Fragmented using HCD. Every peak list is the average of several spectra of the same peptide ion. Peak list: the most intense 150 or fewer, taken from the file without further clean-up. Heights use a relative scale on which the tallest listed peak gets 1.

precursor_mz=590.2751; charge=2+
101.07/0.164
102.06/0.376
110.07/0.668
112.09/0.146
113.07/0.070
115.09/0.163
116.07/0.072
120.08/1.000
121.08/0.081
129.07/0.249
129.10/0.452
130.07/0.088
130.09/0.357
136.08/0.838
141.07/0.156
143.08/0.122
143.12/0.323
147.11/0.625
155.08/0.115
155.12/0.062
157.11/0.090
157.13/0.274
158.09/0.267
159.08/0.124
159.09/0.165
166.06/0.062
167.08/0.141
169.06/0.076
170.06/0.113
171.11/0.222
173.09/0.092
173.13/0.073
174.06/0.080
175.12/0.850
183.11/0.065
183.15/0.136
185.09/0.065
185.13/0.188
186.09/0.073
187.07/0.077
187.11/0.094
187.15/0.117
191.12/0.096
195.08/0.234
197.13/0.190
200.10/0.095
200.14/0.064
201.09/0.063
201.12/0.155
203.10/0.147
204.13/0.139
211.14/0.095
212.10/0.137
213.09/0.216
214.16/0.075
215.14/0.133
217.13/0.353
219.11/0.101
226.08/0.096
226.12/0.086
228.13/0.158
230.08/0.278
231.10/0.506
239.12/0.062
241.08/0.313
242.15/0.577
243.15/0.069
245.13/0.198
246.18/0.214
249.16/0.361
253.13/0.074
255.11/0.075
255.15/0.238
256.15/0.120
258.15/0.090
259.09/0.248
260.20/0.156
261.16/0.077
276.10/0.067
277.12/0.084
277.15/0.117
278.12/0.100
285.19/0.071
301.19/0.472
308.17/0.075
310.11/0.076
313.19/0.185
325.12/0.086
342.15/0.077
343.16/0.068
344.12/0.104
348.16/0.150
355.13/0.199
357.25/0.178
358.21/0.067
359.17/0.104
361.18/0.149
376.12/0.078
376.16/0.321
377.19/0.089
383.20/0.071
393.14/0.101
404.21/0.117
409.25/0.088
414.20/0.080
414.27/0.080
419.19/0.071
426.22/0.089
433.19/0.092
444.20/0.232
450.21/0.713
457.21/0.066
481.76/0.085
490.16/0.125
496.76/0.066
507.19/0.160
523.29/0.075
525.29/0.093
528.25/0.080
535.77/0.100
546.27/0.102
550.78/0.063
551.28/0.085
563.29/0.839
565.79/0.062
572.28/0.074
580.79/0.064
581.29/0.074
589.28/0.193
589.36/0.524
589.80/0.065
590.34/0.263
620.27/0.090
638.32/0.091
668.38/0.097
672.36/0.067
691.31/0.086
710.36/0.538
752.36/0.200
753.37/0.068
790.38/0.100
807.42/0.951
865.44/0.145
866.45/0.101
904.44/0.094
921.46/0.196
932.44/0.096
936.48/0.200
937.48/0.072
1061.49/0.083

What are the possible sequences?
1. EENPFLGW(diox)R [99%]

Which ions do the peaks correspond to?
a1 102.06; immonium R-NH3 112.09; immonium F 120.08; immonium F 13C 121.08; y1-H2O 157.11; y1-NH3 158.09; immonium W 159.09; y1 175.12; a2 231.10; b2-H2O 241.08; b2 259.09; b3-H2O 355.13; internal-PFL 358.21; internal-NPF 359.17; y2-NH3 376.16; y6++ 404.21; y3-NH3 433.19; y3 450.21; y4-NH3 546.27; y4 563.29; y5 710.36; y6-NH3 790.38; y6 807.42; y7 921.46

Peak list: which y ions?
y1, y3, y4, y5, y6 and y7.